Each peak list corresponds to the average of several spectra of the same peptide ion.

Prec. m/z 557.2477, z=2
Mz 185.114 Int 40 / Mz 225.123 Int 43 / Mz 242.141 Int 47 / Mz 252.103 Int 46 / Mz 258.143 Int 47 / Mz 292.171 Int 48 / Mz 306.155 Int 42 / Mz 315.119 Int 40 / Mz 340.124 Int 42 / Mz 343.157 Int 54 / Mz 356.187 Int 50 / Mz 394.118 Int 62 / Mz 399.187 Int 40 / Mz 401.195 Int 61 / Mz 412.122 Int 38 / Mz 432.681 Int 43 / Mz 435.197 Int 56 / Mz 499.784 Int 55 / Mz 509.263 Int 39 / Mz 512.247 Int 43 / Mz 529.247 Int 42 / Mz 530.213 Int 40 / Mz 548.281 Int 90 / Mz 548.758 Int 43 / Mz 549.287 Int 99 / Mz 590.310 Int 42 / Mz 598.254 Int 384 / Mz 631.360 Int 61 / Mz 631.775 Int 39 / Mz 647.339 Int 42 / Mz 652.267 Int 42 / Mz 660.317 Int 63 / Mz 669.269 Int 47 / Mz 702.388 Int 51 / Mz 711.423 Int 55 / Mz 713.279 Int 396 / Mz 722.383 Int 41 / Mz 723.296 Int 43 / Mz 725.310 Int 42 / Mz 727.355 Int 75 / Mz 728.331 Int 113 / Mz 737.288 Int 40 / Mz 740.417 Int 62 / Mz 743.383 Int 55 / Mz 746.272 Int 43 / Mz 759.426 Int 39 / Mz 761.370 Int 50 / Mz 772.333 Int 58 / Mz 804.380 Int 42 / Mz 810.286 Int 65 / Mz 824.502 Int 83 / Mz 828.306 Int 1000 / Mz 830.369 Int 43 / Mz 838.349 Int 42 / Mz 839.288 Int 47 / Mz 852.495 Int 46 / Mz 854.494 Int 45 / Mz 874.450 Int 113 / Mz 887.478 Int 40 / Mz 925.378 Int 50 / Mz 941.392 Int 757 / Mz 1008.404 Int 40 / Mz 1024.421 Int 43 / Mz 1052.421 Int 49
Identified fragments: 306.155 y2 +MR, 435.197 y3 +E, 598.254 y4 +Y, 713.279 y5 +D, 828.306 y6 +D, 941.392 y7 +L, 401.195 b4, 810.286 y6-H2O, 1024.421 y8-H2O, 394.118 DDY internal
Putative peptide: ATLDDYEMR
Estimated probability: 99%
Modifications: none; Bonds covered: 6 of 8

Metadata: Material from Zea mays was analysed. Fragment ions were generated by CID.